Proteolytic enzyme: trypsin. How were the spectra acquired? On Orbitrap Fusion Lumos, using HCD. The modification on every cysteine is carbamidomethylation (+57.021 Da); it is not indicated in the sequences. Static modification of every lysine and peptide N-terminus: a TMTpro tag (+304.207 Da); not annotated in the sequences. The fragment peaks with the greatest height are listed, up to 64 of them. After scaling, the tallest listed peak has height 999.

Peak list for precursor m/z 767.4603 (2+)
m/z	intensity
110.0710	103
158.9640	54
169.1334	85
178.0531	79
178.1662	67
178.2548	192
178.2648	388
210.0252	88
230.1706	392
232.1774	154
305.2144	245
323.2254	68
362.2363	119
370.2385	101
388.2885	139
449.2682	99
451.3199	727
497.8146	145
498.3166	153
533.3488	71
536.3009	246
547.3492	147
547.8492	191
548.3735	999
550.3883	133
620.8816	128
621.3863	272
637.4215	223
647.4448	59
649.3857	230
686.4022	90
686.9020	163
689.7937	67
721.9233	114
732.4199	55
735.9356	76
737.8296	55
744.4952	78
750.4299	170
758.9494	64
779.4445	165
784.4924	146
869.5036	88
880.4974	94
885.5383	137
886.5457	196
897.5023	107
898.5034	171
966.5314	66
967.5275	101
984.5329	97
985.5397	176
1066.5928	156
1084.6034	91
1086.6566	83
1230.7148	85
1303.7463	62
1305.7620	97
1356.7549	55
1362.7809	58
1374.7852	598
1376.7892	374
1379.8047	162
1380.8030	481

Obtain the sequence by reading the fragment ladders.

The precursor sits at m/z 767.4603 with charge 2+, so the neutral mass is 1532.906 Da.

y series read C-terminus first; origin at water plus a proton (19.018):
y1 451.3199: +432.3021 = K(+304.21)
y2 550.3883: +99.0684 = V
y3 637.4215: +87.0332 = S
y4 784.4924: +147.0709 = F
y5 885.5383: +101.0459 = T
Gap between the last y ion and the whole peptide (MH+): 648.38 = an unread stretch

b ladder (N-terminus first), start = proton (1.007):
b1 362.2363: +361.2290 = G with the terminal +304.21
b2 449.2682: +87.0319 = S
b3 536.3009: +87.0327 = S
b4 649.3857: +113.0848 = L/I
b5 750.4299: +101.0442 = T
b6 897.5023: +147.0724 = F
b7 984.5329: +87.0306 = S
Delta (MH+ - H2O - last b): 531.37 = a gap that could be K(+304.21) + V

Match: GSSITFSVK, calculated mass 1532.906 Da. Caveat: nothing in these steps tells L from I.

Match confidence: high
What each peak is: 305.2144: whole tag | 362.2363: b1 | 449.2682: b2 | 451.3199: y1 | 536.3009: b3 | 550.3883: y2 | 621.3863: a4 | 637.4215: y3 | 649.3857: b4 | 732.4199: b5-H2O | 750.4299: b5 | 758.9494: parent-NH3^2+ | 784.4924: y4 | 869.5036: a6 | 885.5383: y5 | 897.5023: b6 | 966.5314: b7-H2O | 984.5329: b7